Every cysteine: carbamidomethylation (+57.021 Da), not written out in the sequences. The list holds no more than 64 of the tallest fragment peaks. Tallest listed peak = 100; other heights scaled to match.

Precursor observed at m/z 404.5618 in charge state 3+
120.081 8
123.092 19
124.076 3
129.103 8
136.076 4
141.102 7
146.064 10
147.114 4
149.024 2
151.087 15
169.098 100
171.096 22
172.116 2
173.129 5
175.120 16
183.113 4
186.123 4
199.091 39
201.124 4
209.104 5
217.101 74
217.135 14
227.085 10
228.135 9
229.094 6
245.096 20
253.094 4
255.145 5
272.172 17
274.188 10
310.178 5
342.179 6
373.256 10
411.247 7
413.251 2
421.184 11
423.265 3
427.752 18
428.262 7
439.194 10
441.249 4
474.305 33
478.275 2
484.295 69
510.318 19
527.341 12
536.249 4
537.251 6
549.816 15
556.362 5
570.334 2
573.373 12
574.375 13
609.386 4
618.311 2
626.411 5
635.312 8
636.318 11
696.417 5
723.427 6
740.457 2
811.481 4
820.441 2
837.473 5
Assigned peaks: {"y(1)+ +R": 175.12, "y(2)+ +P": 272.17, "y(4)+ +VR": 527.34, "y(5)+ +V": 626.41, "y(6)+ +N": 740.46, "y(7)++ +N": 427.75, "y(8)++ +L": 484.30, "y(9)++ +M": 549.82, "b(2)+ +(ac)-AM": 245.10, "y(2)-NH3+": 255.15, "y(3)-NH3+": 411.25, "y(4)-NH3+": 510.32, "y(5)-NH3+": 609.39, "y(6)-NH3+": 723.43, "y(7)-NH3+": 837.47, "b(2)-H2O+": 227.09, "a(2)+": 217.10, "internal LNN": 342.18, "internal LNNV": 441.25}
Proposed peptide: (ac)-AMLNNVVRPR
Confidence in the match: 0.99
Not ruled out: none
Modified residues: acetylation on the N-terminus | Formula: C51H90N18O14S | From protein: Protein HTATIP2 (HTATIP2, Q9BUP3) | Position in protein: 209-218 | Observed mass: 1210.664 Da

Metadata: The analysed material came from Homo sapiens. The proteins had been digested by trypsin. Fragmented by HCD.